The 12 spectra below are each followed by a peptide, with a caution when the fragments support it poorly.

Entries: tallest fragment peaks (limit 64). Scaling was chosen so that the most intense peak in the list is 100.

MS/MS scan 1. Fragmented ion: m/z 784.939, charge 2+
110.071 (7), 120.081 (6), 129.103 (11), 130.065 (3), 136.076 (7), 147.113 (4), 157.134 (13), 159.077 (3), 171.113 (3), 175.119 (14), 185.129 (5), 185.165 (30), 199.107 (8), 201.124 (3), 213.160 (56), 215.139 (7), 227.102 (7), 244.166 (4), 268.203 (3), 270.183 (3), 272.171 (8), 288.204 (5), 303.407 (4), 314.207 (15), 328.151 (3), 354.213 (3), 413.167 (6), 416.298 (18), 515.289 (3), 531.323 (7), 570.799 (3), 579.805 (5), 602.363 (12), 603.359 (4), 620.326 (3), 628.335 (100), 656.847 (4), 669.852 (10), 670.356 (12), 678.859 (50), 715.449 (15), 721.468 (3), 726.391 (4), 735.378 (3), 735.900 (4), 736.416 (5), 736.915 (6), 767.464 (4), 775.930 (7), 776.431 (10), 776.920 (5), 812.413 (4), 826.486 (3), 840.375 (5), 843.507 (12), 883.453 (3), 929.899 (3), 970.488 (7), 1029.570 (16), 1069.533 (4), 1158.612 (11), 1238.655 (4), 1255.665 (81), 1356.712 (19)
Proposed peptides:
* VLTPEE[Carbamidomethyl]QLADKLR (75%)
* another sequence or form (25%)
Marked peaks:
y1+: 175.12
y2+: 288.20
y3+: 416.30
y4+: 531.32
y5+: 602.36
y6+: 715.45
y7+: 843.51
y8+: 1029.57
y8++: 515.29
y9+: 1158.61
y9++: 579.81
y10+: 1255.67
y10++: 628.34
y11+: 1356.71
y11++: 678.86
b2+: 213.16
b3+: 314.21
y7-NH3+: 826.49
y9-H2O++: 570.80
y11-H2O++: 669.85
y12-H2O++: 726.39
a2+: 185.17
precursor-H2O++: 775.93
internal-LA-CO: 157.13
internal-TP-CO: 171.11
internal-LA: 185.13
internal-TP: 199.11
internal-LT: 215.14
internal-PE: 227.10
internal-TPE: 328.15
internal-PEE[Carbamidomethyl]: 413.17
y11-H2O++ 13C: 670.36
precursor-H2O++ 13C: 776.43

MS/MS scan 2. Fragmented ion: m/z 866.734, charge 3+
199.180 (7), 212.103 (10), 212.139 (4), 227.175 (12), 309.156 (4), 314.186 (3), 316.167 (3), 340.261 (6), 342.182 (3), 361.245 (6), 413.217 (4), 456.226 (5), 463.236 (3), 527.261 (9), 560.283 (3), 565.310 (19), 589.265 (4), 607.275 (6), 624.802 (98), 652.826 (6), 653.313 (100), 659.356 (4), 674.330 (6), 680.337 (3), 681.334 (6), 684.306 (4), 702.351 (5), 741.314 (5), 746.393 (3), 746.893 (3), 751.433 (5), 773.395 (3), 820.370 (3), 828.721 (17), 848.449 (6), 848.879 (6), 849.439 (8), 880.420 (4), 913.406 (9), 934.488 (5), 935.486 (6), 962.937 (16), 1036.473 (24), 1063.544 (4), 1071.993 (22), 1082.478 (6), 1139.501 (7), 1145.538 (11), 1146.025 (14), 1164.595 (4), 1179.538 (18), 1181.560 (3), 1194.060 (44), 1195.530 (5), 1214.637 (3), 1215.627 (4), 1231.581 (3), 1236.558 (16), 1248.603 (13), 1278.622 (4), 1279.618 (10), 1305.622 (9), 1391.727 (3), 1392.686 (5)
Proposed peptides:
* GGPPFAFVEFE[Carbamidomethyl]DPRDAEDAVYGR (30%)
* GGPPFAFVE[Carbamidomethyl]FEDPRDAEDAVYGR (20%)
* GGPPFAFVEFED[Carbamidomethyl]PRDAEDAVYGR (15%)
* another sequence or form (35%)
Same sequence; the site is what is uncertain.
Marked peaks, assuming the first:
y5+: 565.31
y6+: 680.34
y8+: 880.42
y11+: 1248.60
y11++: 624.80
y14++: 848.88
y15++: 913.41
y16++: 962.94
y17++: 1036.47
y18++: 1071.99
y20++: 1194.06
y21+++: 828.72
b3+: 212.10
b4+: 309.16
b5+: 456.23
b6+: 527.26
b7+: 674.33
b8+: 773.40
y11-NH3+: 1231.58
internal-PFA: 316.17
internal-PPF: 342.18
internal-PPFA: 413.22
internal-PFAF: 463.24
internal-PPFAFV: 659.36

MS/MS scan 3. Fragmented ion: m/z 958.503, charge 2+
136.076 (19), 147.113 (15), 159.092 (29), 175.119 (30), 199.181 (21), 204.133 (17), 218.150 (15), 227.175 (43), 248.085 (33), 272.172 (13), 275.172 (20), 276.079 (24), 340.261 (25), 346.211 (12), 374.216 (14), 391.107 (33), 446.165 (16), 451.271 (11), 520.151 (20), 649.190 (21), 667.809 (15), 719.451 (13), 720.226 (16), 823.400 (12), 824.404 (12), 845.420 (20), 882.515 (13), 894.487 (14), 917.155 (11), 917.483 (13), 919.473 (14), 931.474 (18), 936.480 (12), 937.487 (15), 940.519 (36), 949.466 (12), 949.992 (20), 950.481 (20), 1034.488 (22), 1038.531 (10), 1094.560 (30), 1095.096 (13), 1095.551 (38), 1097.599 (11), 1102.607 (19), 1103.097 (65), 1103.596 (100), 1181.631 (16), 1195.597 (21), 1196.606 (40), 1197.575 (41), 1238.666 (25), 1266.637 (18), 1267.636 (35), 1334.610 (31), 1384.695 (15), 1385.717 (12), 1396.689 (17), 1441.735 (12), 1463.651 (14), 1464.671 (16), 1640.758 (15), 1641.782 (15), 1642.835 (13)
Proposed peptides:
* LIILEHYSQASE[Carbamidomethyl]WAAK (55%)
* LIILEHYSQASEWAAK[Carbamidomethyl] (10%)
* another sequence or form (35%)
Same sequence; the site is what is uncertain.
Marked peaks, assuming the first:
y1+: 147.11
y2+: 218.15
y9+: 1034.49
y10+: 1197.58
y11+: 1334.61
y11++: 667.81
y12+: 1463.65
y14++: 845.42
b2+: 227.18
b3+: 340.26
b6+: 719.45
b7+: 882.52
b9+: 1097.60
b12+: 1441.74
a2+: 199.18
precursor-NH3++: 949.99
imm Y: 136.08
imm W: 159.09

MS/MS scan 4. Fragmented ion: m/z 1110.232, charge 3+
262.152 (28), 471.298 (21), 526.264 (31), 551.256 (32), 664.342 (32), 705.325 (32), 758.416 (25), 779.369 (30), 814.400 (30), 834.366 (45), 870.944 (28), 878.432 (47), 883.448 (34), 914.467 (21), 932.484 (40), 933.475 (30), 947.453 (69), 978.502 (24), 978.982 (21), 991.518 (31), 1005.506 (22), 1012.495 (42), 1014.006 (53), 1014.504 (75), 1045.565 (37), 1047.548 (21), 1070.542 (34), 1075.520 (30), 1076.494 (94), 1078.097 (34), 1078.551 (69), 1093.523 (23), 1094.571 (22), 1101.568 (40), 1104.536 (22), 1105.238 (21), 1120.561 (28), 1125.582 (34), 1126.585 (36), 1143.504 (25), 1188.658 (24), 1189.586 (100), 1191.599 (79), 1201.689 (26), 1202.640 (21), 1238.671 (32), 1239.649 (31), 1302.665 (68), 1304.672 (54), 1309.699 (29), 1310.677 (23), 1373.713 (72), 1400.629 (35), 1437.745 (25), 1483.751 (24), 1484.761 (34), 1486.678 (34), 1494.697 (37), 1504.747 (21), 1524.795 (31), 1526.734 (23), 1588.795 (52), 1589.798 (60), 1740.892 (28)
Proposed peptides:
* IVKPNGEKPDEFESGISQALLELEM[Oxidation]NSD[Dehydrated]LK (25%)
* IVKPNGEKPDEFESGISQALLELEM[Oxidation]NS[Dehydrated]DLK (10%)
* another sequence or form (65%)
Same sequence; the site is what is uncertain.
Marked peaks, assuming the first:
y6+: 705.33
y7+: 834.37
y8+: 947.45
y9+: 1076.49
y10+: 1189.59
y11+: 1302.67
y12+: 1373.71
y14+: 1588.80
y27++: 1494.70
b13+: 1483.75
b15++: 814.40
b16+: 1740.89
b16++: 870.94
b17++: 914.47
b18++: 978.50
b19++: 1014.01
b20++: 1070.54
b22++: 1191.60
y9-CH4SO+: 1012.50
y10-CH4SO+: 1125.58
y11-CH4SO+: 1238.67
y12-CH4SO+: 1309.70
y14-CH4SO+: 1524.80
y18-H2O++: 978.98
b19-NH3++: 1005.51
b23-NH3++: 1239.65
b28-NH3++: 1526.73
precursor-NH3+++: 1104.54
internal-PNGEK: 526.26
b19++ 13C: 1014.50
y10-CH4SO+ 13C: 1126.59
b13+ 13C: 1484.76
y14+ 13C: 1589.80

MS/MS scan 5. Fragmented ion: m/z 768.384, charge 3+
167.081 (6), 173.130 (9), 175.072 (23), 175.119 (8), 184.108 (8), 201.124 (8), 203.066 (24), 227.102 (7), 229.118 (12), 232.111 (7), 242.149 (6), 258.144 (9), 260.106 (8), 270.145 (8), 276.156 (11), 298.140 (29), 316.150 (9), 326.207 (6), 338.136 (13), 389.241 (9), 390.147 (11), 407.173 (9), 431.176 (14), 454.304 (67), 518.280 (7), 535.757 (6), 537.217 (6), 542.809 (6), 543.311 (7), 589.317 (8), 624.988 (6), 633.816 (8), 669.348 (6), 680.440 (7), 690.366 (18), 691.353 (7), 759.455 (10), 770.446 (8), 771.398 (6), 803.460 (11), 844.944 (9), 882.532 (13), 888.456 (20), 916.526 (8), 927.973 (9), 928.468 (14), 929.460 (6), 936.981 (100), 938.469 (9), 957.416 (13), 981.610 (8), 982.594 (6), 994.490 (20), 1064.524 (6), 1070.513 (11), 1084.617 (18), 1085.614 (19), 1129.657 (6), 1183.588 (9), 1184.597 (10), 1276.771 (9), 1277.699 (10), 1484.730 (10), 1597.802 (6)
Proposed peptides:
* DSLDPSFTH[Carbamidomethyl]AMQLLTAEIEK (55%)
* DSLDPSFTHAM[Carbamidomethyl]QLLTAEIEK (20%)
* another sequence or form (25%)
Same sequence; the site is what is uncertain.
Marked peaks, assuming the first:
y2+: 276.16
y3+: 389.24
y4+: 518.28
y5+: 589.32
y6+: 690.37
y7+: 803.46
y8+: 916.53
y13++: 771.40
y14++: 844.94
y15++: 888.46
y16++: 936.98
y17++: 994.49
b2+: 203.07
b3+: 316.15
b4+: 431.18
y2-H2O+: 258.14
y16-H2O++: 927.97
y16-NH3++: 928.47
b3-H2O+: 298.14
b19-NH3++: 1070.51
a2+: 175.07
internal-SL-CO: 173.13
internal-SL: 201.12
internal-LD: 229.12
internal-MQ-CO: 232.11
internal-QL: 242.15
internal-MQ: 260.11

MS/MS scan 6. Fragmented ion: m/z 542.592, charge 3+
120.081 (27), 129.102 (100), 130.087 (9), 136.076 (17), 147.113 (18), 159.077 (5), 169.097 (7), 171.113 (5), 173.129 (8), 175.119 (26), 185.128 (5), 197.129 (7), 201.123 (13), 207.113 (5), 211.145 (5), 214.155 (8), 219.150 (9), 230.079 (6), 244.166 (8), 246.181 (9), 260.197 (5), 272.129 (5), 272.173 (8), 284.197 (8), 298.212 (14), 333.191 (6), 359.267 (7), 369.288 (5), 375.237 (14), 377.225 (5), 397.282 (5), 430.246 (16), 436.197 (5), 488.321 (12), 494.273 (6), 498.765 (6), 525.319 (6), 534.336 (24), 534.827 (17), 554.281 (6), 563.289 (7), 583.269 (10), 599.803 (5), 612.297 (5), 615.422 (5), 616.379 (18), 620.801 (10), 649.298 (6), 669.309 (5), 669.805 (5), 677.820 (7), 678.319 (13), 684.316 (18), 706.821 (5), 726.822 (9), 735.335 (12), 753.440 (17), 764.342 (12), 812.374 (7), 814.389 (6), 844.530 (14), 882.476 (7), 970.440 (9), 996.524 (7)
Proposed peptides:
* [Carbamidomethyl]-VDNDENEHQLSLR (70%)
* another sequence or form (30%)
Marked peaks:
y1+: 175.12
y3+: 375.24
y4+: 488.32
y5+: 616.38
y6+: 753.44
y6++: 377.23
y7+: 882.48
y8+: 996.52
y8++: 498.77
y9++: 563.29
y10++: 620.80
y11++: 677.82
y12++: 735.34
b2+: 272.13
y9-H2O++: 554.28
y11-NH3++: 669.31
y12-NH3++: 726.82
a1+: 129.10
internal-LS-CO: 173.13
internal-LS: 201.12
internal-DN: 230.08
y11-NH3++ 13C: 669.81

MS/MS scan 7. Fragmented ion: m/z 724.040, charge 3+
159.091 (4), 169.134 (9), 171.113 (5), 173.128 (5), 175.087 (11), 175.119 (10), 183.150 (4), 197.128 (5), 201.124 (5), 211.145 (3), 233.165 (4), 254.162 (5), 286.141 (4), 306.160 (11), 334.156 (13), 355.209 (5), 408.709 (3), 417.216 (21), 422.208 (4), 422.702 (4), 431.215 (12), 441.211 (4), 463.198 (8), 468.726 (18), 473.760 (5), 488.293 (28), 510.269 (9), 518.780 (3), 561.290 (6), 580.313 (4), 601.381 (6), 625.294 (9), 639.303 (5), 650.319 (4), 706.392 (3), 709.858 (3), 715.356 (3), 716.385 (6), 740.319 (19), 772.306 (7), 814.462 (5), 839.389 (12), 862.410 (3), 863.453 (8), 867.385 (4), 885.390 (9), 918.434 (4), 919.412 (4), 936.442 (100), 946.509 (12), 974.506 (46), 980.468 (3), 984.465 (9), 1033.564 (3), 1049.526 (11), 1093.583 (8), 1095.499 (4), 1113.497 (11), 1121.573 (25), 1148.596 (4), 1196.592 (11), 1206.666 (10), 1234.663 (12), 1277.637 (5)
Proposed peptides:
* RPTPQD[Dehydrated]SPIFLPVDDTSFR (60%)
* RPTPQDS[Dehydrated]PIFLPVDDTSFR (25%)
* another sequence or form (15%)
Same sequence; the site is what is uncertain.
Protein match: Fatty acid synthase (FASN, P49327); Position in protein: 1405-1423; Species: Homo sapiens
Marked peaks, assuming the first:
y1+: 175.12
y4+: 510.27
y5+: 625.29
y6+: 740.32
y7+: 839.39
y8+: 936.44
y8++: 468.73
y9+: 1049.53
y10+: 1196.59
b2+: 254.16
b3+: 355.21
b8++: 431.22
b9+: 974.51
b10+: 1121.57
b10++: 561.29
b11+: 1234.66
y8-H2O+: 918.43
y8-NH3+: 919.41
b8-H2O++: 422.21
b8-NH3++: 422.70
a9+: 946.51
a10+: 1093.58
a11+: 1206.67
internal-PV-CO: 169.13
internal-PI-CO: 183.15
internal-PV: 197.13
internal-PI: 211.15

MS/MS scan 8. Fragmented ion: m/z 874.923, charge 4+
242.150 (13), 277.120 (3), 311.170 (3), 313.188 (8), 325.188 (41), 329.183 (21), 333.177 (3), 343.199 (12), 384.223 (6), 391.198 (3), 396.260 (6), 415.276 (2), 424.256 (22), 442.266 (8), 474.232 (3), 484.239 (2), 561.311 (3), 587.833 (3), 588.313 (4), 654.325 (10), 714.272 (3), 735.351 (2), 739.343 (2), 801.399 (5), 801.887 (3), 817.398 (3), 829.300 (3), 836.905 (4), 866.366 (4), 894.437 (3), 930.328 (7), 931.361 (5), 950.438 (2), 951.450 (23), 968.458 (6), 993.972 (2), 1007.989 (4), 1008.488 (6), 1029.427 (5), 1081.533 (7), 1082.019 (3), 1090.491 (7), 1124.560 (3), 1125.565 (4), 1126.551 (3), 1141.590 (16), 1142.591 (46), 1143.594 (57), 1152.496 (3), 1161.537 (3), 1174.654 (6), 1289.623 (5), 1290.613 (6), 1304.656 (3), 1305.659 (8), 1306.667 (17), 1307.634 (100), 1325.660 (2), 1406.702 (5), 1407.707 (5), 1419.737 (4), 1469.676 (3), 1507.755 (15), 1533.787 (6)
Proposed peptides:
* AIQAYGMKPHDIFEANDLFENGNMTQVQTTL (90%)
Protein match: Calponin-3 (CNN3, Q15417); Position in protein: 92-122; Species: Homo sapiens; Cleavage: one end was not made by the enzyme
Marked peaks:
b3+: 313.19
b4+: 384.22
b7+: 735.35
b12+: 1325.66
b14++: 801.40
b15++: 836.91
b17++: 951.45
b18++: 1007.99
b19++: 1081.53
b12-H2O+: 1307.63
b12-H2O++: 654.33
internal-TQV-H2O: 311.17
internal-TQV: 329.18
internal-PHDIFE: 739.34
b18++ 13C: 1008.49

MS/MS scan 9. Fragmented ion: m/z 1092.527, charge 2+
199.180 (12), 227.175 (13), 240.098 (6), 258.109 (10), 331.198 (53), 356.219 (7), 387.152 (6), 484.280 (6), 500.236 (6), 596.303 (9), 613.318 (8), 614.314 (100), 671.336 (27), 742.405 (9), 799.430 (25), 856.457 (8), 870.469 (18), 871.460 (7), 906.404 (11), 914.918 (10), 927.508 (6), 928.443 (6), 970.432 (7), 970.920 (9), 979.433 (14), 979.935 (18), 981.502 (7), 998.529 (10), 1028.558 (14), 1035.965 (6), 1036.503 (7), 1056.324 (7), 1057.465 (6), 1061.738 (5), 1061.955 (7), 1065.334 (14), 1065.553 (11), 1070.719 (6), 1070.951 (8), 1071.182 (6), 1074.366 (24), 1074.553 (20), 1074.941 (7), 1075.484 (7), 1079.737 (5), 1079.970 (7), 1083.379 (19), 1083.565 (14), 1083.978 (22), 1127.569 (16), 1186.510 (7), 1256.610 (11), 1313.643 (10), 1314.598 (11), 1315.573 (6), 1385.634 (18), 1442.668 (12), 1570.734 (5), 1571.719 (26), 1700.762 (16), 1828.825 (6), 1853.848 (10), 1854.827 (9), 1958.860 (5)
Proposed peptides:
* ILEQEEE[Carbamidomethyl]EEQAGKPGEPSK (40%)
* ILEQEEEE[Carbamidomethyl]EQAGKPGEPSK (20%)
* ILEQEE[Carbamidomethyl]EEEQAGKPGEPSK (15%)
* another sequence or form (25%)
Same sequence; the site is what is uncertain.
Marked peaks, assuming the first:
y3+: 331.20
y6+: 614.31
y7+: 742.41
y8+: 799.43
y9+: 870.47
y10+: 998.53
y11+: 1127.57
y12+: 1256.61
y13+: 1442.67
y14+: 1571.72
y15+: 1700.76
y16+: 1828.83
y16++: 914.92
y17++: 979.43
y18++: 1035.97
b2+: 227.18
b3+: 356.22
b4+: 484.28
b5+: 613.32
b8+: 1057.47
b9+: 1186.51
b13+: 1570.73
b16+: 1853.85
y5-NH3+: 500.24
y10-NH3+: 981.50
y16-NH3++: 906.40
y17-H2O++: 970.43
y17-NH3++: 970.92
b5-NH3+: 596.30
a2+: 199.18
internal-EQ-H2O: 240.10
internal-EQ: 258.11
internal-EQE: 387.15
y17++ 13C: 979.94

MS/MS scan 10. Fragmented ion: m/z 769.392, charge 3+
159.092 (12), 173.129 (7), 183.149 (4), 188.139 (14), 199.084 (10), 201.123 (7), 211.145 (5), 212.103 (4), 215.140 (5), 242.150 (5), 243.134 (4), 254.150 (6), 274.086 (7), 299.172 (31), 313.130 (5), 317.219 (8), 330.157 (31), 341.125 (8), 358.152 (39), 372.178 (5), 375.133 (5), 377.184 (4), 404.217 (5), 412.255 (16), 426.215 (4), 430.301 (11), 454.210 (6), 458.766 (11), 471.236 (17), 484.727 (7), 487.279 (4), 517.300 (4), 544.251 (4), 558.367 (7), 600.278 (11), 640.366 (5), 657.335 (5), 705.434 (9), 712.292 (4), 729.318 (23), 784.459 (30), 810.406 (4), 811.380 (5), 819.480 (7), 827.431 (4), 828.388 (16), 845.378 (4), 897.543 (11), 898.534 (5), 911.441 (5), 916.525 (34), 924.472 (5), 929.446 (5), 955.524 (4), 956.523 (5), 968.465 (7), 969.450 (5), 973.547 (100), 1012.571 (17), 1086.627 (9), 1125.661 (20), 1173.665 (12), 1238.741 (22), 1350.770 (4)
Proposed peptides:
* [Carbamidomethyl]-NWIEEVTGM[Oxidation]SIGPNFQLGLK (70%)
* another sequence or form (30%)
Marked peaks:
y3+: 317.22
y4+: 430.30
y5+: 558.37
y6+: 705.43
y7+: 819.48
y8+: 916.53
y8++: 458.77
y9+: 973.55
y9++: 487.28
y10+: 1086.63
y11+: 1173.67
b2+: 358.15
b3+: 471.24
b4+: 600.28
b5+: 729.32
b6+: 828.39
b7+: 929.45
y9-NH3+: 956.52
b2-NH3+: 341.13
b3-NH3+: 454.21
b5-NH3+: 712.29
b7-H2O+: 911.44
a2+: 330.16
internal-VT-CO: 173.13
internal-VT: 201.12
internal-PN: 212.10
internal-IE-CO: 215.14
internal-QL: 242.15
internal-IE: 243.13
internal-QLG: 299.17
internal-IEE: 372.18
internal-QLGL: 412.26
internal-PNFQLG: 657.34
imm W: 159.09

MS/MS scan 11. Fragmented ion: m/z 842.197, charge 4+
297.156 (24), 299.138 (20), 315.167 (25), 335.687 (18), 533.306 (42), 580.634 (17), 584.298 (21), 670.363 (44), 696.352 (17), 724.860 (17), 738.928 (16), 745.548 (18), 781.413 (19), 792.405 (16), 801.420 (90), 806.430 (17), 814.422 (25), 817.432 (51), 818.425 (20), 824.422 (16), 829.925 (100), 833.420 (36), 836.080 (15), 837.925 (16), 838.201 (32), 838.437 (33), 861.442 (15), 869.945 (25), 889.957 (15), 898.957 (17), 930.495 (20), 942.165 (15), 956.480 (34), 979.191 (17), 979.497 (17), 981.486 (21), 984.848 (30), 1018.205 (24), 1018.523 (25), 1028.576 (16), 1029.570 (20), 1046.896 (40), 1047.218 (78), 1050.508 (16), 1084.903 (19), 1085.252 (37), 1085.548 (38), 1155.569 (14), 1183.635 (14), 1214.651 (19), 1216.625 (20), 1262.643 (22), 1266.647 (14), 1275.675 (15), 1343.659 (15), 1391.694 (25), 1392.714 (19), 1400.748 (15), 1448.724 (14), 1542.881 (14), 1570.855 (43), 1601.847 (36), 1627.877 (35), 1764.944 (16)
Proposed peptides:
* LNSVQSSE[Carbamidomethyl]RPLFLVHPIEGSTTVFHSLASR (25%)
* LNSVQSSERPLFLVH[Carbamidomethyl]PIEGSTTVFHSLASR (5%)
* another sequence or form (70%)
Same sequence; the site is what is uncertain.
Marked peaks, assuming the first:
y5+: 533.31
y6+: 670.36
y6++: 335.69
y7+: 817.43
y12+: 1262.64
y13+: 1391.69
y13++: 696.35
y15+: 1601.85
y15++: 801.42
y16++: 869.95
y25+++: 942.17
y26+++: 984.85
y28+++: 1046.90
y29+++: 1084.90
b3+: 315.17
b10+: 1155.57
b14+: 1627.88
b15+: 1764.94
y15-H2O++: 792.41
y16-NH3++: 861.44
b3-H2O+: 297.16
b22-H2O++: 1216.63
b23-NH3++: 1266.65

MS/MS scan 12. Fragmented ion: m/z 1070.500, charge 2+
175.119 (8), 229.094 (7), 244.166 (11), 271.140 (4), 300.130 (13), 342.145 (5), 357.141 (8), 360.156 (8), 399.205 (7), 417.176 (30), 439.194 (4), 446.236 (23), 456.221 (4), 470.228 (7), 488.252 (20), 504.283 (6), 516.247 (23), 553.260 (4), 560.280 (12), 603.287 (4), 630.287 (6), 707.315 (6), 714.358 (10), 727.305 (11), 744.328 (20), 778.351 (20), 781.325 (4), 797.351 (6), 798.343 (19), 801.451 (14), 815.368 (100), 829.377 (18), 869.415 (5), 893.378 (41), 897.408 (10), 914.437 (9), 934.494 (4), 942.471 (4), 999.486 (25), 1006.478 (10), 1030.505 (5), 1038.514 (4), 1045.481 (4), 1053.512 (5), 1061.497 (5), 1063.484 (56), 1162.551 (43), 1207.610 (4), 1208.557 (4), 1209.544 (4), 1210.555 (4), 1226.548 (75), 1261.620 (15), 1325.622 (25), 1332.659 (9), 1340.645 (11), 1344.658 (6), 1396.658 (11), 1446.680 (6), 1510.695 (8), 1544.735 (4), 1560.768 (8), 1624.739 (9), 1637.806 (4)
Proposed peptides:
* [Glu->pyro-Glu]-ETFGVNNAVYGIDAM[Oxidation]NPSSR (75%)
* another sequence or form (25%)
Marked peaks:
y1+: 175.12
y4+: 446.24
y5+: 560.28
y6+: 707.32
y7+: 778.35
y8+: 893.38
y10+: 1063.48
y11+: 1226.55
y12+: 1325.62
y13+: 1396.66
y14+: 1510.70
y15+: 1624.74
b3+: 360.16
b4+: 417.18
b5+: 516.25
b6+: 630.29
b7+: 744.33
b8+: 815.37
b9+: 914.44
y7-CH4SO+: 714.36
y8-CH4SO+: 829.38
y10-CH4SO+: 999.49
y10-H2O+: 1045.48
y11-CH4SO+: 1162.55
y12-CH4SO+: 1261.62
y13-CH4SO+: 1332.66
b3-H2O+: 342.15
b7-NH3+: 727.31
b8-H2O+: 797.35
b8-NH3+: 798.34
b9-NH3+: 897.41
a5+: 488.25
internal-NN: 229.09
internal-GVN: 271.14
internal-NNA: 300.13

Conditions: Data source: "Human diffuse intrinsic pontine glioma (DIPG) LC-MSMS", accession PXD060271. Organism of origin: Homo sapiens. Cleaved with trypsin. MS/MS on Q Exactive HF, fragmentation by HCD.